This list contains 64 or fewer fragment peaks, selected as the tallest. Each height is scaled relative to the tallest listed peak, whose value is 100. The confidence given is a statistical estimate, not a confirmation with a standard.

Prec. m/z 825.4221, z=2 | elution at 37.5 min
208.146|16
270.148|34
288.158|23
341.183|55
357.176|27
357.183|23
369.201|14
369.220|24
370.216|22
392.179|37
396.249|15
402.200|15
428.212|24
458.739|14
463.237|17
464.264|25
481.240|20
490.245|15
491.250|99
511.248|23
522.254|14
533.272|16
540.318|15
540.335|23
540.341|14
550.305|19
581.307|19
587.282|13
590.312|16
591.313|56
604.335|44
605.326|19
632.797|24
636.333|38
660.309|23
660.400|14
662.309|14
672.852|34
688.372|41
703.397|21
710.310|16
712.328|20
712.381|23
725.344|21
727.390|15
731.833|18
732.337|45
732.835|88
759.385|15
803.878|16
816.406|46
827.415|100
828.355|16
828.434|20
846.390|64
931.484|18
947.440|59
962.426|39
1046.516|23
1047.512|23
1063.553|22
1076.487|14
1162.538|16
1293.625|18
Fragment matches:
m/z 392.179: b3
m/z 491.250: b4
m/z 604.335: b5
m/z 662.309: y5
m/z 703.397: b6
m/z 816.406: precursor-H2O++
m/z 846.390: y7
m/z 947.440: y8
m/z 1046.516: y9
m/z 1047.512: y9 isotope
Sequences that fit:
- YIDVLVTPSDEDRK - 90%
Modified residues: none
Formula: C72H116N18O26
Organism: Phocaeicola dorei
Order not fixed by the main ion series: Y1-D3, P8-S9, D10-K14

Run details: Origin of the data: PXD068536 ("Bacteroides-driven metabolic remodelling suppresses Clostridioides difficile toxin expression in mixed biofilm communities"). Sample species: Phocaeicola dorei CL02T00C15. The sample: strain: CL02T00C15; medium: SAB+ broth. Digestion of the proteins employed trypsin. Data acquired on timsTOF Pro.